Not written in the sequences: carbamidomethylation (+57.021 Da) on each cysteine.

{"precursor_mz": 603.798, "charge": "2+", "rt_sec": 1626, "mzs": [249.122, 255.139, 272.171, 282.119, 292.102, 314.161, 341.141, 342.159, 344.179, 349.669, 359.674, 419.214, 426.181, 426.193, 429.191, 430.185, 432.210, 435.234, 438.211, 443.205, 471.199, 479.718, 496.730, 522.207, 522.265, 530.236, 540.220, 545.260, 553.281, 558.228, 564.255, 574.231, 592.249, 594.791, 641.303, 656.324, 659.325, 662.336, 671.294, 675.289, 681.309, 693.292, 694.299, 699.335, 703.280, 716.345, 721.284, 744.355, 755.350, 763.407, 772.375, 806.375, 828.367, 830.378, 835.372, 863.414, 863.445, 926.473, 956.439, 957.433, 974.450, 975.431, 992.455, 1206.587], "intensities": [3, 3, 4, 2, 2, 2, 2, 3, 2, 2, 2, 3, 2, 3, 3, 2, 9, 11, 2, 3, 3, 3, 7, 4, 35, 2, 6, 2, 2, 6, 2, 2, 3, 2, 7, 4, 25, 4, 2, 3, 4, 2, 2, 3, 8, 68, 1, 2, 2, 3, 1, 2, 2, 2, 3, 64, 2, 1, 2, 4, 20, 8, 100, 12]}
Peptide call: TIEGVSEQTDK (prob. 0.95)
Calculated monoisotopic mass: 1205.5776 Da
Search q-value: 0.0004
Precursor neutral mass: 1205.581 Da
Residues whose order the peaks leave open: V5-E7, Q8-K11
Fragment assignments: 806.375: y(7), 863.414: y(8), 432.210: y(8) 2+, 992.455: y(9), 496.730: y(9) 2+, 553.281: y(10) 2+, 344.179: b(3), 716.345: b(7), 974.450: y(9)-H2O, 975.431: y(9)-NH3, 594.791: precursor-H2O 2+, 1206.587: precursor

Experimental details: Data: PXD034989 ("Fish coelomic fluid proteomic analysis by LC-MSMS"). Peptides were produced with trypsin as the protease. Instrument | timsTOF Pro.